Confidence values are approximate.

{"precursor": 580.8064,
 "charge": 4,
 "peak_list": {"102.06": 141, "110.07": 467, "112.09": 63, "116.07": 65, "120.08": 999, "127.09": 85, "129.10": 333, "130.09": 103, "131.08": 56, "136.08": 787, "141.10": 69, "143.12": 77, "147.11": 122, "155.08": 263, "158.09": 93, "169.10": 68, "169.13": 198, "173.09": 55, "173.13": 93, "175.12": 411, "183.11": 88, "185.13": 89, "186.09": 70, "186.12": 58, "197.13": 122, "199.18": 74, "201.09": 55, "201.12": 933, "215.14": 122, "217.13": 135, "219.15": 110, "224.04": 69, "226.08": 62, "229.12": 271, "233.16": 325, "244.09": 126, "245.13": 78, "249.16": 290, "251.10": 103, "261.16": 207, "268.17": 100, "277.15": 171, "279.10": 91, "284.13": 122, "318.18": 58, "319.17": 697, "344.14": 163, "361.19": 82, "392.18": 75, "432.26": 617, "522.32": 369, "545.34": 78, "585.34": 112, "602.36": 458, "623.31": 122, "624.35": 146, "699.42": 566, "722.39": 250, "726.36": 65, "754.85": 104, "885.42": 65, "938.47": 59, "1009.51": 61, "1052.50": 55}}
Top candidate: IFITHMHGDHVYGLPGLLGSR
Confidence: confident
PTMs: none
Matched intensity: 53%
Cleavages seen: 8 of 20
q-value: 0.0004
Precursor neutral mass: 2319.196 Da
Interpreted peaks:
- 120.08: immonium F
- 136.08: immonium Y
- 319.17: y_3
- 432.26: y_4
- 699.42: y_7
- 110.07: immonium H
- 602.36: y_6
- 175.12: y_1
- 233.16: a_2
- 155.08: int. PG
- 261.16: b_2
- 215.14: int. IT
- 197.13: int. IT-H2O
- 585.34: y_6-NH3
- 268.17: int. GLP
- 158.09: y_1-NH3
- 127.09: int. PG-CO
- 545.34: y_5
- 245.13: y_2-NH3
- 112.09: immonium R-NH3
- 1052.50: b_9

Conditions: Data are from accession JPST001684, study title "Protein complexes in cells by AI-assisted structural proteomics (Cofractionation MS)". The biological source of the sample is Bacillus subtilis subsp. subtilis str. 168. Sample conditions: strain: 168. Protease for the digest: trypsin. These spectra were measured on Q Exactive.